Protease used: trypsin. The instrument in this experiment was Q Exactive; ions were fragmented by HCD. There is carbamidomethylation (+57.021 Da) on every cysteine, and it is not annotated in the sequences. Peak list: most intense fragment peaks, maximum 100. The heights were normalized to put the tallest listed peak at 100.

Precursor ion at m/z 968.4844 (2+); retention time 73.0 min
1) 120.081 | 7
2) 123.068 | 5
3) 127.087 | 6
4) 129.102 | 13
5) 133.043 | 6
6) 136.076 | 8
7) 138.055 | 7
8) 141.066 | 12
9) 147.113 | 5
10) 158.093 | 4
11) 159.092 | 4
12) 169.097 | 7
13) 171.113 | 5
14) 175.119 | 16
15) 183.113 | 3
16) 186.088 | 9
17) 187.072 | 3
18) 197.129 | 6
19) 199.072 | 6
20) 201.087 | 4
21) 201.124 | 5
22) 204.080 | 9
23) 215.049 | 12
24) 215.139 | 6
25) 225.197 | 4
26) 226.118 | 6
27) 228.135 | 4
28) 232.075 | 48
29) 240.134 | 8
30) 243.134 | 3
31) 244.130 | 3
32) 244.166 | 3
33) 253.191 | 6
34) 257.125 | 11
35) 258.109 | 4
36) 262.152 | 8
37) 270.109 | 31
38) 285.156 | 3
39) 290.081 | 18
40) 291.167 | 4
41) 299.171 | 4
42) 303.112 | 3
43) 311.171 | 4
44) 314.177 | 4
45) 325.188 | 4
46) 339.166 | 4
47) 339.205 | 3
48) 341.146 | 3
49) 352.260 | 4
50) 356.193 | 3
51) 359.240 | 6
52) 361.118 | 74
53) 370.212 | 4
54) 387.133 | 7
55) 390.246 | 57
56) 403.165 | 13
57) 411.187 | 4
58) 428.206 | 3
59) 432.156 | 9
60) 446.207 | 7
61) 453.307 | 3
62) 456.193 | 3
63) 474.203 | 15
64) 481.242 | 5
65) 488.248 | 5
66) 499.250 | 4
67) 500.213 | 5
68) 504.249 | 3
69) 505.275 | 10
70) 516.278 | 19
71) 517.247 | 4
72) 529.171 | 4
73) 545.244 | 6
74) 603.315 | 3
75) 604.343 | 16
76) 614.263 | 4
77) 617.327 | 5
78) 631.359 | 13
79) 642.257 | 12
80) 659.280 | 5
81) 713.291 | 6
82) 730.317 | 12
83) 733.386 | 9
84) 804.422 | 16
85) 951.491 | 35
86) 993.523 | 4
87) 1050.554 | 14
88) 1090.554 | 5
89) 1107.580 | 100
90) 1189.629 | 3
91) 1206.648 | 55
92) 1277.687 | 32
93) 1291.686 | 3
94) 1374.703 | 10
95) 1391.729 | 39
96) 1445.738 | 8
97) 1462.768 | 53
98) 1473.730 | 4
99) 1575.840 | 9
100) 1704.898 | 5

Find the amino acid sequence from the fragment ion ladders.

With m/z 968.4844 and charge 2+, the precursor has a neutral mass of 1934.954 Da.

Beginning at water plus a proton (19.018), read the y ions from the C-terminus:
y1 175.119: +156.101 = R
y2 262.152: +87.033 = S
y3 390.246: +128.094 = K
y4 505.275: +115.029 = D
y5 604.343: +99.068 = V
y6 733.386: +129.043 = E
y7 804.422: +71.036 = A
y8 951.491: +147.069 = F
y9 1050.554: +99.063 = V
y10 1107.580: +57.026 = G
y11 1206.648: +99.068 = V
y12 1277.687: +71.039 = A
y13 1391.729: +114.042 = N
y14 1462.768: +71.039 = A
y15 1575.840: +113.072 = L/I
y16 1704.898: +129.058 = E
Gap from the last y ion to MH+: 231.06 = maybe A + C(+57.02); order not shown

b ladder, starting at 1.007 for a proton, read from the N-terminus:
b2 232.075: +231.068 = maybe A + C(+57.02); order not shown
b3 361.118: +129.043 = E
b4 474.203: +113.085 = L/I
b5 545.244: +71.041 = A
b6 659.280: +114.036 = N
b7 730.317: +71.037 = A

These steps get as far as [gap 231.068]ELANAVGVFAEVDKSR, leaving the gaps open. Any L could be I.

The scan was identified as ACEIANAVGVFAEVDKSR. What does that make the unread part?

231.068: AC[Carbamidomethyl], 231.068 by calculation
Calculated mass 1934.952 Da; observed 1934.954 Da.

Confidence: 99%
Labelled peaks: Imm-F at 120.081 | Imm-C(cam) at 133.043 | y1-NH3 at 158.093 | internal AV at 171.113 | y1 at 175.119 | internal AN at 186.088 | internal AE at 201.087 | a2 at 204.080 | internal EI-CO at 215.139 | internal AVG at 228.135 | b2 at 232.075 | internal EI at 243.134 | internal DK at 244.130 | internal ANA at 257.125 | y2 at 262.152 | internal NAV at 285.156 | internal CE at 290.081 | internal IAN at 299.171 | internal ANAV at 356.193 | b3 at 361.118 | internal IANA at 370.212 | y3 at 390.246 | internal CEI at 403.165 | a4 at 446.207 | b4-H2O at 456.193 | b4 at 474.203 | y4-NH3 at 488.248 | y4 at 505.275 | a5 at 517.247 | b5 at 545.244 | y5 at 604.343 | b6-NH3 at 642.257 | b6 at 659.280 | b7-NH3 at 713.291 | b7 at 730.317 | y6 at 733.386 | y7 at 804.422 | y8 at 951.491 | y9 at 1050.554 | y10-NH3 at 1090.554 | y10 at 1107.580 | y11-NH3 at 1189.629 | y11 at 1206.648 | y12 at 1277.687 | y13-NH3 at 1374.703 | y13 at 1391.729 | y14-NH3 at 1445.738 | y14 at 1462.768 | y15 at 1575.840 | y16 at 1704.898